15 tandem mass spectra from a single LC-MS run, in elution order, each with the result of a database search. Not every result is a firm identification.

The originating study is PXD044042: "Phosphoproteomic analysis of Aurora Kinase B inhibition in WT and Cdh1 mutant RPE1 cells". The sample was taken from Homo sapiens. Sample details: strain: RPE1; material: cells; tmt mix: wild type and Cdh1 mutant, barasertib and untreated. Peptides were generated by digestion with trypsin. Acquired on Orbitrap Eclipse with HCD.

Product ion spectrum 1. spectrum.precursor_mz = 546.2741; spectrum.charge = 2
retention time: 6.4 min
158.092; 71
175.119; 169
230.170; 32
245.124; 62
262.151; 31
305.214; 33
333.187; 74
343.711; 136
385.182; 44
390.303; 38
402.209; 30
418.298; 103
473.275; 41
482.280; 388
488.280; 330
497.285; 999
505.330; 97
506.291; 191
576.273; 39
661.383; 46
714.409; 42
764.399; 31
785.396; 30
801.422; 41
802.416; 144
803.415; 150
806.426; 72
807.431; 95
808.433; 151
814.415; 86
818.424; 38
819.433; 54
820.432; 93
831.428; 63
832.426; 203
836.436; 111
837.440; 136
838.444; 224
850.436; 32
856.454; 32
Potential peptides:
1. (+304.21)-LSSS(+79.97)ASR (prob. 80%)
2. (+304.21)-LSS(+79.97)SASR (prob. 15%)
Localization is not certain.
Fragment ions, taking the likeliest candidate: 158.092 is y1-NH3, 175.119 is y1, 245.124 is y2-NH3, 262.151 is y2, 305.214 is whole tag, 333.187 is y3, 390.303 is a1, 402.209 is y4-H3PO4, 418.298 is b1, 497.285 is precursor-H3PO4²⁺, 505.330 is b2, 576.273 is y6-H3PO4, 661.383 is b4-H3PO4

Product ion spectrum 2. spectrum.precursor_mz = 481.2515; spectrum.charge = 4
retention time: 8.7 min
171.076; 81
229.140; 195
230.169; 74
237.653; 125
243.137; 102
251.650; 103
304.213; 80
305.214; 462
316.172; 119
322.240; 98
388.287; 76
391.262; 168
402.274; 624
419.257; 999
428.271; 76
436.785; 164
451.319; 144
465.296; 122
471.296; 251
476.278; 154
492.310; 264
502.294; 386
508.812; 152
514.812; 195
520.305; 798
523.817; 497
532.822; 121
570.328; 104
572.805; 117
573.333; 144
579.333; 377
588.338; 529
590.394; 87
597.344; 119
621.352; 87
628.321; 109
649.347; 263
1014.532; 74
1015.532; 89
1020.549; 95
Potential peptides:
1. (+304.21)-NTEESSS(+79.97)PVRK(+304.21) (prob. 95%)
Fragment ions: 304.213 is y2²⁺, 305.214 is whole tag, 391.262 is a1, 402.274 is y4²⁺, 419.257 is b1, 436.785 is y5-H3PO4²⁺, 451.319 is y1, 492.310 is a2, 502.294 is b2-H2O, 520.305 is b2, 523.817 is y7-H3PO4²⁺, 572.805 is y7²⁺, 588.338 is y8-H3PO4²⁺, 590.394 is y2-NH3, 621.352 is a3, 628.321 is y8-H2O²⁺, 649.347 is b3

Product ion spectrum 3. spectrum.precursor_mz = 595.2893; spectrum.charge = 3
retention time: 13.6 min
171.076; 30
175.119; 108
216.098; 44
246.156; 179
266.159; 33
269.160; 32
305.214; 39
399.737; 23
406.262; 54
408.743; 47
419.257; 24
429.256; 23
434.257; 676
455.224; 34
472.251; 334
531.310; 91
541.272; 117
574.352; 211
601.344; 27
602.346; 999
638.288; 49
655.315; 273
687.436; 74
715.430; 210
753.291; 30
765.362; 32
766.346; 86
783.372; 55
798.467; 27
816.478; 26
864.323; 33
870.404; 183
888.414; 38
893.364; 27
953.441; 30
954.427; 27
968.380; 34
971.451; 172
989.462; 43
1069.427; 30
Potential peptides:
1. (+304.21)-EPAITSQNS(+79.97)PEAR (prob. 99%)
Fragment ions: 175.119 is y1, 216.098 is int(SQ), 246.156 is y2, 305.214 is whole tag, 406.262 is a1, 434.257 is b1, 455.224 is y4-NH3, 472.251 is y4, 531.310 is b2, 541.272 is y5-H3PO4, 574.352 is a3, 602.346 is b3, 655.315 is y6-H3PO4, 687.436 is a4, 715.430 is b4, 753.291 is y6, 783.372 is y7-H3PO4, 798.467 is b5-H2O, 816.478 is b5, 864.323 is y7-NH3, 870.404 is y8-H3PO4, 968.380 is y8, 971.451 is y9-H3PO4, 1069.427 is y9

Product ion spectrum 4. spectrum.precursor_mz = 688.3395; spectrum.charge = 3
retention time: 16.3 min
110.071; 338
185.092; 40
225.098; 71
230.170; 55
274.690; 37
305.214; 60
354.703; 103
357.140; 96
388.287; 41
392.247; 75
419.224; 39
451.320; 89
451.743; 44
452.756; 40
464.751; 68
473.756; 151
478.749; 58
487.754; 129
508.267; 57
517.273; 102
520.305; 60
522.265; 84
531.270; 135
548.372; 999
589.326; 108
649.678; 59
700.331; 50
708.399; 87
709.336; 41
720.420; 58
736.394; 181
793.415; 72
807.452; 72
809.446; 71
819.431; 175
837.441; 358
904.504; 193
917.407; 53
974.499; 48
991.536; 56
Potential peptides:
1. (+304.21)-SQS(+79.97)FTHSPSGDPK(+304.21) (prob. 98%)
Fragment ions: 110.071 is imm H, 185.092 is int(SP), 225.098 is int(HS), 274.690 is y2²⁺, 305.214 is whole tag, 357.140 is int(PSGD), 392.247 is b1, 451.320 is y1, 452.756 is y6²⁺, 487.754 is b6-H3PO4²⁺, 520.305 is b2, 531.270 is b7-H3PO4²⁺, 548.372 is y2, 589.326 is b3-H3PO4, 709.336 is b11-H3PO4²⁺, 720.420 is y4, 736.394 is b4-H3PO4, 807.452 is y5, 837.441 is b5-H3PO4, 904.504 is y6, 917.407 is b5-H2O, 974.499 is b6-H3PO4, 991.536 is y7

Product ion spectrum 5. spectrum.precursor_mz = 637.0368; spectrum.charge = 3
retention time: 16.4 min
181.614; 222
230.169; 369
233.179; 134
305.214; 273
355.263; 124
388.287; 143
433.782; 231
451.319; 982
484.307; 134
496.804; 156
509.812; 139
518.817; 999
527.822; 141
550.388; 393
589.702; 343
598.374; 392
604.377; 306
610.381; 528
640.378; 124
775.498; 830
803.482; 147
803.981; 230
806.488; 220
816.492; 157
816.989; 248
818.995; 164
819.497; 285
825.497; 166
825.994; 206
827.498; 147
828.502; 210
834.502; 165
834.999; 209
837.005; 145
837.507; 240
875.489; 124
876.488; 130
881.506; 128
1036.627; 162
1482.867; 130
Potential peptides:
1. (+304.21)-K(+304.21)ETS(+79.97)PQVK(+304.21) (prob. 98%)
Fragment ions: 305.214 is whole tag, 433.782 is b2²⁺, 451.319 is y1, 484.307 is b3²⁺, 518.817 is b4-H3PO4²⁺, 550.388 is y2, 604.377 is precursor-H3PO4³⁺, 775.498 is y4, 1036.627 is b4-H3PO4

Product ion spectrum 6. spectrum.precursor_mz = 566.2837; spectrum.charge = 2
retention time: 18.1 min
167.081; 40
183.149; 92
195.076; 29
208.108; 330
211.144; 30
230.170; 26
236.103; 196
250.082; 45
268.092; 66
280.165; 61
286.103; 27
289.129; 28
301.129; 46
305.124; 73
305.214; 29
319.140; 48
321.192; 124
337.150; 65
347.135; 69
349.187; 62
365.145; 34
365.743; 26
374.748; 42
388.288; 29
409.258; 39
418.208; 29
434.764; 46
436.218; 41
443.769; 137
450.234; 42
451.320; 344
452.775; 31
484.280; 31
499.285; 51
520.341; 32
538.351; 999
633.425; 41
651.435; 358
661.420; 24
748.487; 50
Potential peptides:
1. (+42.01)-SSS(+79.97)PLSK(+304.21) (prob. 95%)
Fragment ions: 183.149 is int(PL-CO), 211.144 is int(PL), 286.103 is b3-H3PO4, 305.214 is whole tag, 365.743 is y4-H2O²⁺, 374.748 is y4²⁺, 409.258 is y5-H3PO4²⁺, 451.320 is y1, 452.775 is y6-H3PO4²⁺, 520.341 is y2-H2O, 538.351 is y2, 633.425 is y3-H2O, 651.435 is y3, 748.487 is y4

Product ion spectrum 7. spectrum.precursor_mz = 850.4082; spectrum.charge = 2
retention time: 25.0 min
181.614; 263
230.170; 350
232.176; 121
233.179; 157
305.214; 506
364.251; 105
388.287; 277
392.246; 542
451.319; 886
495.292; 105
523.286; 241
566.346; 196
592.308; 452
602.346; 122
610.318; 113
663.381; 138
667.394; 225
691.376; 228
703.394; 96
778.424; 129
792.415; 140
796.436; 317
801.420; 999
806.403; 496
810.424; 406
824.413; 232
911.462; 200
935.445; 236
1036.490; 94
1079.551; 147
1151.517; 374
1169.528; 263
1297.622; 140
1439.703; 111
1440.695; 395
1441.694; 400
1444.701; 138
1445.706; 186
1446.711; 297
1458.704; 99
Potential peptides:
1. (+304.21)-SMS(+79.97)VDETDK(+304.21) (prob. 99%)
Fragment ions: 305.214 is whole tag, 364.251 is a1, 392.246 is b1, 451.319 is y1, 495.292 is a2, 523.286 is b2, 566.346 is y2, 592.308 is b3-H3PO4, 667.394 is y3, 691.376 is b4-H3PO4, 778.424 is y4-H2O, 796.436 is y4, 801.420 is precursor-H3PO4²⁺, 806.403 is b5-H3PO4, 911.462 is y5, 935.445 is b6-H3PO4, 1036.490 is b7-H3PO4, 1079.551 is y7-H3PO4, 1151.517 is b8-H3PO4

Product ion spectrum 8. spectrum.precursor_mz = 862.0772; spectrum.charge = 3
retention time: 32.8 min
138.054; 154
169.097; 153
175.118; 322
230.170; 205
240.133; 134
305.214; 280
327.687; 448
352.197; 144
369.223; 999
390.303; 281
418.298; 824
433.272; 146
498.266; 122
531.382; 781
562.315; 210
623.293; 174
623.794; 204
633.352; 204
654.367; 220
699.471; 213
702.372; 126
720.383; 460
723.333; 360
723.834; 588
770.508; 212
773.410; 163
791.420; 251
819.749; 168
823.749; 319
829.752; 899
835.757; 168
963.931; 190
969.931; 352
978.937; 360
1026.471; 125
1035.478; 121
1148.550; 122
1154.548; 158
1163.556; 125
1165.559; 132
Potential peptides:
1. (+304.21)-LLPAAS(+79.97)SDAESGTGSSDREPPR (prob. 55%)
2. (+304.21)-LLPAASS(+79.97)DAESGTGSSDREPPR (prob. 35%)
Localization is not certain.
Fragment ions, taking the likeliest candidate: 169.097 is int(PA), 175.118 is y1, 240.133 is int(PAA), 305.214 is whole tag, 327.687 is y5²⁺, 352.197 is y3-NH3, 369.223 is y3, 390.303 is a1, 418.298 is b1, 498.266 is y4, 531.382 is b2, 623.293 is y12²⁺, 623.794 is y12²⁺ M+1, 654.367 is y5, 699.471 is b4, 723.333 is y14²⁺, 723.834 is y14²⁺ M+1, 770.508 is b5, 1035.478 is b18-NH3²⁺

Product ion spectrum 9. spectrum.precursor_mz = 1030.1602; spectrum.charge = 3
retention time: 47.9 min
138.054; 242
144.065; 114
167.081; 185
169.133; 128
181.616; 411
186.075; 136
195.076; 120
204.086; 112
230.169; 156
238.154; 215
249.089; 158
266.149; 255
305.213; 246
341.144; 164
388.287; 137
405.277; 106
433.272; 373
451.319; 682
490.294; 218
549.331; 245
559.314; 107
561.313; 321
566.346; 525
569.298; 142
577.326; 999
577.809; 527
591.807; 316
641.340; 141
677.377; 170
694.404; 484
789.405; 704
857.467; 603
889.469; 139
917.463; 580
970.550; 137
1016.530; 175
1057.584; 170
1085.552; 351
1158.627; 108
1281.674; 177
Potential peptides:
1. (+304.21)-QGSPDQVS(+79.97)PVSEM(+15.99)TSTSLYQDK(+304.21) (prob. 99%)
Fragment ions: 249.089 is int(M(+15.99)T), 305.213 is whole tag, 341.144 is int(PDQ), 405.277 is a1, 433.272 is b1, 451.319 is y1, 490.294 is b2, 549.331 is a3, 559.314 is b3-H2O, 566.346 is y2, 577.326 is b3, 677.377 is y3-NH3, 694.404 is y3, 789.405 is b5, 857.467 is y4, 889.469 is a6, 917.463 is b6, 970.550 is y5, 1016.530 is b7, 1057.584 is y6, 1085.552 is b8-H3PO4, 1158.627 is y7, 1281.674 is b10-H3PO4

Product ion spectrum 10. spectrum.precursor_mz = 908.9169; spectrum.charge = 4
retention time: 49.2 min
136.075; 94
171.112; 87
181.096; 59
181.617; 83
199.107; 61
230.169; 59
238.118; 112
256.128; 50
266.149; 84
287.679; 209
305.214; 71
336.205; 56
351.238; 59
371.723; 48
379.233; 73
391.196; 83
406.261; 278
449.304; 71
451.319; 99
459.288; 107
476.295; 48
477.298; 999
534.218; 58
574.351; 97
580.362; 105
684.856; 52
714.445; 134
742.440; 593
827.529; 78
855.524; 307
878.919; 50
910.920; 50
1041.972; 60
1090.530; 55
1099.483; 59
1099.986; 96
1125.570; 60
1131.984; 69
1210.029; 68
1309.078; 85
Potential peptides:
1. (+304.21)-TAPPALPTGYDS(+79.97)EEEEESRPM(+15.99)SYDEK(+304.21) (prob. 20%)
2. (+304.21)-TAPPALPTGYDSEEEEESRPM(+15.99)S(+79.97)YDEK(+304.21) (prob. 20%)
3. (+304.21)-TAPPALPTGYDSEEEEES(+79.97)RPM(+15.99)SYDEK(+304.21) (prob. 15%)
4. (+304.21)-TAPPALPT(+79.97)GYDSEEEEESRPM(+15.99)SYDEK(+304.21) (prob. 10%)
Localization is not certain.
Fragment ions, taking the likeliest candidate: 136.075 is imm Y, 171.112 is int(PT-CO), 181.096 is int(PT-H2O), 199.107 is int(PT), 238.118 is int(PTG-H2O), 256.128 is int(PTG), 266.149 is int(APP), 305.214 is whole tag, 379.233 is int(PPAL), 406.261 is b1, 449.304 is a2, 451.319 is y1, 459.288 is b2-H2O, 477.298 is b2, 534.218 is int(PTGYD), 574.351 is b3, 580.362 is y2, 714.445 is a5, 742.440 is b5, 827.529 is a6, 855.524 is b6, 1125.570 is y7-CH4SO

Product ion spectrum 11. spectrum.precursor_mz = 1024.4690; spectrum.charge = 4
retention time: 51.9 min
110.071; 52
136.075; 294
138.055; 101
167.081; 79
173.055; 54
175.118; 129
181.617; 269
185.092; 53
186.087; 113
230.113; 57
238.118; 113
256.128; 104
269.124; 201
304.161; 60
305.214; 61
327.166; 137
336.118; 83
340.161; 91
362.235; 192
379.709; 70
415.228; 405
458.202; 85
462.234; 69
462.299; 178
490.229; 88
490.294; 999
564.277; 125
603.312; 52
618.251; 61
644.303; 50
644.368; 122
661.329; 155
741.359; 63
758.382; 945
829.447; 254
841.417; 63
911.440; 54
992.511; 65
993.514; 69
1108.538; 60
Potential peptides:
1. (+304.21)-GQPGNAYDGAGQPSAAYLSM(+15.99)SQGAVANANST(+79.97)PPPYER (prob. 75%)
2. (+304.21)-GQPGNAYDGAGQPSAAYLSM(+15.99)SQGAVANANS(+79.97)TPPPYER (prob. 5%)
Localization is not certain.
Fragment ions, taking the likeliest candidate: 136.075 is imm Y, 167.081 is int(PS-H2O), 173.055 is int(DG), 175.118 is y1, 185.092 is int(PS), 186.087 is int(NA), 230.113 is int(SAA), 238.118 is int(PSA-H2O), 256.128 is int(PSA), 269.124 is int(PGN), 304.161 is y2, 305.214 is whole tag, 327.166 is int(PSAA), 336.118 is int(YDG), 340.161 is int(PGNA), 362.235 is b1, 462.299 is a2, 490.229 is int(PSAAY), 490.294 is b2, 564.277 is y4, 603.312 is int(PSAAYL), 618.251 is int(PGNAYD), 644.303 is y5-NH3, 644.368 is b4, 661.329 is y5, 741.359 is y6-NH3, 758.382 is y6, 829.447 is b6, 841.417 is y7-H3PO4, 992.511 is b7, 993.514 is b7 M+1

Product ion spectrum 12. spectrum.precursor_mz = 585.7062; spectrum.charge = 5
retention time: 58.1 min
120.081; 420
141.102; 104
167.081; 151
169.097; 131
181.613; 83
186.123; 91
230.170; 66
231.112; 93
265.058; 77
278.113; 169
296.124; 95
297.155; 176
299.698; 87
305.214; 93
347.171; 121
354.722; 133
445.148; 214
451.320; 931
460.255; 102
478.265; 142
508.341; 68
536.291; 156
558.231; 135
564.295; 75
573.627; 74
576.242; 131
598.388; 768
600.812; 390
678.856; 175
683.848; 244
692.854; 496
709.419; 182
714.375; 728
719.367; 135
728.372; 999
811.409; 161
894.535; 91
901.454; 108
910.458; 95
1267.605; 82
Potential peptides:
1. (+304.21)-EASRPPEEPSAPS(+79.97)PTLPAQFK(+304.21) (prob. 75%)
2. (+304.21)-EASRPPEEPS(+79.97)APSPTLPAQFK(+304.21) (prob. 15%)
Localization is not certain.
Fragment ions, taking the likeliest candidate: 120.081 is imm F, 141.102 is int(AP-CO), 169.097 is int(AP), 265.058 is int(PS(+79.97)), 297.155 is int(PAQ), 299.698 is y2²⁺, 305.214 is whole tag, 347.171 is int(AQF), 451.320 is y1, 536.291 is b7²⁺, 576.242 is int(PS(+79.97)PTL), 598.388 is y2, 600.812 is b8²⁺, 683.848 is b10-H2O²⁺, 692.854 is b10²⁺, 709.419 is y3-NH3, 719.367 is b11-H2O²⁺, 728.372 is b11²⁺, 811.409 is b13-H3PO4²⁺, 894.535 is y5, 910.458 is b15-H3PO4²⁺

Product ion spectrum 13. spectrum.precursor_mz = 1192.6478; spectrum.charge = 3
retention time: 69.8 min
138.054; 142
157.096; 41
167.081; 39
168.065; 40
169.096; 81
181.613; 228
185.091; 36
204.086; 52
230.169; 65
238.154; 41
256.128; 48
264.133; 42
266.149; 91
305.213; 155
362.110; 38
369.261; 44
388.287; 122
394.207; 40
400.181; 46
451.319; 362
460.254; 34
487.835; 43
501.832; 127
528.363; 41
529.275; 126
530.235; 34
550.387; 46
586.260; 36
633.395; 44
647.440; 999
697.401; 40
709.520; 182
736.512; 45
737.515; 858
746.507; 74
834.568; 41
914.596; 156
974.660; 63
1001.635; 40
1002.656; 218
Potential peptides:
1. (+304.21)-K(+304.21)PPAPPS(+79.97)PVQSQSPSTNWSPAVPVK(+304.21) (prob. 80%)
2. (+304.21)-K(+304.21)PPAPPSPVQSQS(+79.97)PSTNWSPAVPVK(+304.21) (prob. 5%)
Localization is not certain.
Fragment ions, taking the likeliest candidate: 157.096 is int(SP-CO), 167.081 is int(SP-H2O), 169.096 is int(PA), 185.091 is int(SP), 256.128 is int(SPA), 266.149 is int(PPA), 305.213 is whole tag, 362.110 is int(PPS(+79.97)), 369.261 is b1²⁺, 400.181 is int(SQSP), 451.319 is y1, 460.254 is int(PPAPP), 501.832 is b4²⁺, 550.387 is y2, 586.260 is int(PSTNW), 633.395 is b7-H3PO4²⁺, 647.440 is y3, 709.520 is a1, 737.515 is b1, 746.507 is y4, 834.568 is b2, 914.596 is y6, 974.660 is a4, 1001.635 is y7, 1002.656 is b4

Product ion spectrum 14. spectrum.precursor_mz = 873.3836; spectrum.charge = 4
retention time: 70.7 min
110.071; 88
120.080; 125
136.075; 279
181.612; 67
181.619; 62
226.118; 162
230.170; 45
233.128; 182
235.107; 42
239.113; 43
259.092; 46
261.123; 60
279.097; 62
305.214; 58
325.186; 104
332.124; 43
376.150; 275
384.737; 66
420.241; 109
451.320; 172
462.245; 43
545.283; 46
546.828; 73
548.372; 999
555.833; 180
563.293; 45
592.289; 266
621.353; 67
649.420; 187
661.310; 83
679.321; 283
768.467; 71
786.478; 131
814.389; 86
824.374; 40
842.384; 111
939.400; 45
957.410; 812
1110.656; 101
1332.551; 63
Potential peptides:
1. (+304.21)-DGDSYDPYDFS(+79.97)DTEEEMPQVHTPK(+304.21) (prob. 65%)
2. (+304.21)-DGDSYDPYDFSDT(+79.97)EEEMPQVHTPK(+304.21) (prob. 30%)
Localization is not certain.
Fragment ions, taking the likeliest candidate: 110.071 is imm H, 120.080 is imm F, 136.075 is imm Y, 226.118 is int(PQ), 233.128 is int(PY-CO), 239.113 is int(HT), 259.092 is int(EE), 261.123 is int(PY), 279.097 is int(YD), 305.214 is whole tag, 325.186 is int(PQV), 376.150 is int(YDP), 384.737 is y4-H2O²⁺, 420.241 is b1, 451.320 is y1, 462.245 is int(PQVH), 546.828 is y7-H2O²⁺, 548.372 is y2, 555.833 is y7²⁺, 563.293 is int(PQVHT), 592.289 is b3, 621.353 is y8²⁺, 649.420 is y3, 661.310 is b4-H2O, 679.321 is b4, 768.467 is y4-H2O, 786.478 is y4, 814.389 is a5, 824.374 is b5-H2O, 842.384 is b5, 939.400 is b6-H2O, 957.410 is b6, 1110.656 is y7, 1332.551 is b9

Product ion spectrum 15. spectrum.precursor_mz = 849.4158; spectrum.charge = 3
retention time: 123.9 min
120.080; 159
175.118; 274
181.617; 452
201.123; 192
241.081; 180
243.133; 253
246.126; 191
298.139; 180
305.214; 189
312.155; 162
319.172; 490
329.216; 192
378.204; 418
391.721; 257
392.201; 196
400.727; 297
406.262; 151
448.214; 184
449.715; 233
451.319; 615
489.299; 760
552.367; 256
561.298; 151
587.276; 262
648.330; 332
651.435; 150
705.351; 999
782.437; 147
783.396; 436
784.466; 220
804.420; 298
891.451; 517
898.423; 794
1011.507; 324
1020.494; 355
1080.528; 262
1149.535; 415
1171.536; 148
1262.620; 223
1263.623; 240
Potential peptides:
1. (+304.21)-TT(+79.97)PVDLC(+57.02)LLEESVGSLEGSR (prob. 98%)
Fragment ions: 175.118 is y1, 201.123 is int(SL), 243.133 is int(LE), 305.214 is whole tag, 312.155 is int(PVD), 319.172 is y3, 406.262 is b1, 448.214 is y4, 489.299 is b2-H3PO4, 561.298 is y5, 587.276 is b2, 648.330 is y6, 705.351 is y7, 783.396 is b4, 804.420 is y8, 891.451 is y9, 898.423 is b5, 1011.507 is b6, 1020.494 is y10, 1149.535 is y11, 1171.536 is b7, 1262.620 is y12, 1263.623 is y12 M+1